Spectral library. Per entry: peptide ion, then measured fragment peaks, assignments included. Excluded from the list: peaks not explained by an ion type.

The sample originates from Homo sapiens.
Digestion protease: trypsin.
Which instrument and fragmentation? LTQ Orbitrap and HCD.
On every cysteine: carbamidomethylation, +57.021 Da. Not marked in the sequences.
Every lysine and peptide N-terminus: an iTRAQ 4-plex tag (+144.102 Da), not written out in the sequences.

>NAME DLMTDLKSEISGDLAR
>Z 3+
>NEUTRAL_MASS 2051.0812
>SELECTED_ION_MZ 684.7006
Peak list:
(145.108;20) <tag ion>
(158.092;14) <y(1)-NH3>
(175.119;53) <y(1)>
(201.123;6) <int IS>
(260.137;33) <b(1)>
(359.240;70) <y(3)>
(373.222;25) <b(2)>
(476.267;7) <a(3)>
(504.264;14) <b(3)>
(531.290;13) <y(5)>
(553.315;12) <b(7)++>
(587.299;7) <b(4)-H2O>
(610.347;13) <y(10)++>
(618.321;28) <y(6)>
(661.350;15) <b(9)++>
(661.850;16) <b(9)++ isotope>
(666.885;97) <y(11)++>
(667.386;100) <y(11)++ isotope>
(678.698;7) <prec-H2O+++>
(679.037;13) <prec-H2O+++ isotope>
(720.336;56) <b(5)>
(731.404;21) <y(7)>
(774.918;10) <y(13)++>
(775.423;14) <y(13)++ isotope>
Est. probability: 98%